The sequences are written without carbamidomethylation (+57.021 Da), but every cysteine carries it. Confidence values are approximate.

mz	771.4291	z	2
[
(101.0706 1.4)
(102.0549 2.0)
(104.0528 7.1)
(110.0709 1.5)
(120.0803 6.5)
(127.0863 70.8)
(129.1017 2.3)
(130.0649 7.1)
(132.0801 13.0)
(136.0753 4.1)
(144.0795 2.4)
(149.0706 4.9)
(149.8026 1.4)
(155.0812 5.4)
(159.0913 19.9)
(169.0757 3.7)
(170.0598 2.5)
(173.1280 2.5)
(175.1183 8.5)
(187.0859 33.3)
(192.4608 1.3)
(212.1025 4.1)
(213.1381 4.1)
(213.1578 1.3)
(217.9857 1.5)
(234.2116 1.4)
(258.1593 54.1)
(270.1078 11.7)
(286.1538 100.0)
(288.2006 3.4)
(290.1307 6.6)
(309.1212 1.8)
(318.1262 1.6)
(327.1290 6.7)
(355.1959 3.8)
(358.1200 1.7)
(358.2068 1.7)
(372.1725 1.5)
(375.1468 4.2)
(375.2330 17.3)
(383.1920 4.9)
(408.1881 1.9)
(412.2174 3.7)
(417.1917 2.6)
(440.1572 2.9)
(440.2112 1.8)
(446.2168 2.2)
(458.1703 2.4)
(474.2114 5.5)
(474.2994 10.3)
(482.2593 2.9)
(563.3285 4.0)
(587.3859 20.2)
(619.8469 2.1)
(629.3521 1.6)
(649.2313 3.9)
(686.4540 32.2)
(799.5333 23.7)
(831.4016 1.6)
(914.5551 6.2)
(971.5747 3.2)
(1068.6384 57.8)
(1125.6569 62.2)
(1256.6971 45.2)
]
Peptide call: VWMGPGDIVLVSLR, 0.99
Modified residues: none
Calculated monoisotopic mass: 1540.8436 Da
Explained intensity: 83%
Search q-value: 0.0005
Source protein: S1-like domain-containing protein (DASC09_044650, A0AAV5QRG9)
Residues: 69-82
Neutral mass: 1540.844 Da
Fragment matches: 286.1538 is b2+; 127.0863 is internal-GP-CO; 1125.6569 is y11+; 1068.6384 is y10+; 258.1593 is a2+; 1256.6971 is y12+; 686.4540 is y6+; 799.5333 is y7+; 587.3859 is y5+; 159.0913 is imm. W; 375.2330 is y3+; 270.1078 is internal-PGD; 474.2994 is y4+; 175.1183 is y1+; 104.0528 is imm. M; 327.1290 is internal-GPGD; 290.1307 is internal-WM-CO; 914.5551 is y8+; 474.2114 is b4+; 155.0812 is internal-GP; 383.1920 is internal-PGDI; 375.1468 is internal-WMG; 212.1025 is internal-GPG; 563.3285 is y11++; 288.2006 is y2+; 971.5747 is y9+; 482.2593 is internal-PGDIV; 417.1917 is b3+; 446.2168 is a4+; 619.8469 is y12-H2O++; 358.2068 is y3-NH3+; 318.1262 is internal-WM; 213.1578 is internal-IV

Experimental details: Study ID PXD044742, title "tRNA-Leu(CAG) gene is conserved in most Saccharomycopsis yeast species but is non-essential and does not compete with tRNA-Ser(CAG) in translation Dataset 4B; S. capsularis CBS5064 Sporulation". Derived from Saccharomycopsis capsularis. The sample: strain: CBS 5064; material: cells; treatment: sporulation conditions; medium: YM agar; time: 24 days at 25 °C. Proteins were subjected to digestion with trypsin. Data acquired on Q Exactive. These are deconvoluted peaks, so an ion of higher charge, the precursor included, can appear at its 1+ m/z.